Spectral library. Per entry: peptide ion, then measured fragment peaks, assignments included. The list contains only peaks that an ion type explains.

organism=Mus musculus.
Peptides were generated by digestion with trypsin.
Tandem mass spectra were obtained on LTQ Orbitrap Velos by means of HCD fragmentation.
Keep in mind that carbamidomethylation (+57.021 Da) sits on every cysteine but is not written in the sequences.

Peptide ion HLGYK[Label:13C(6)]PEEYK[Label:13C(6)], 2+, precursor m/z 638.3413
110.072 100% Imm-H
135.123 34% y1-H2O
136.076 17% Imm-Y
136.107 12% y1-NH3
153.133 20% y1
223.156 87% a2
227.103 12% int PE
251.150 83% b2
290.161 12% b3-H2O
298.185 6% y2-H2O
316.196 23% y2
356.145 14% int PEE
427.227 11% y3-H2O
445.238 6% y3
471.233 5% b4
605.350 10% b5
653.324 7% y5-H2O
671.334 52% y5
805.449 6% y6
1025.534 37% y8
1138.611 14% y9
Probability correct: 0.99